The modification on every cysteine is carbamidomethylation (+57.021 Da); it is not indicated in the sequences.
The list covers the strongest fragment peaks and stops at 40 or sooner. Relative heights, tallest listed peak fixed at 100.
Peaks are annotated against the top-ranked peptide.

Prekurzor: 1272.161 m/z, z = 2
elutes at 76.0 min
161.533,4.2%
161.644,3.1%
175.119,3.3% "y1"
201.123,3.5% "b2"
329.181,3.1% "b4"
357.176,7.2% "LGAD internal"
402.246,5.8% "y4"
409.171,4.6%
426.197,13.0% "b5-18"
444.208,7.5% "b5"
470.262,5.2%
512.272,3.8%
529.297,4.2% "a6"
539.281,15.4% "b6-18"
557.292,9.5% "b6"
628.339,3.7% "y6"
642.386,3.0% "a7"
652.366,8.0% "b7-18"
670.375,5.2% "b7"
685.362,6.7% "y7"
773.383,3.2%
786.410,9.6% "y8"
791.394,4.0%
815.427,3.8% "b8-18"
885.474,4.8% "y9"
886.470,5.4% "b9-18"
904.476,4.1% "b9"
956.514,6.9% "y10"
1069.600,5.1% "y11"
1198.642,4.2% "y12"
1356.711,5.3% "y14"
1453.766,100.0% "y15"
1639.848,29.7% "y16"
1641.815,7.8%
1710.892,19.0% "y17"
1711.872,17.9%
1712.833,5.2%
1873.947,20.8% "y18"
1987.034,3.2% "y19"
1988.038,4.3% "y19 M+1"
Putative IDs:
- SLGADLIYAWPSAEIAVTGPEGAVR | 99%
Intensity explained: 85%
Bond coverage: 18 of 24
Observed mass: 2542.307 Da
Residues whose order the peaks leave open: S1-L2, G3-A4, S12-A13, P20-E21, G22-V24

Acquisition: Recorded for this sample: organism: Metallosphaera javensis and Candidatus Micrarchaeota ARM-1; material: whole cells; treatment: co-culture with symbiont ARM-1. The enzyme used for digestion was trypsin. Instrument: Orbitrap Exploris 480, HCD.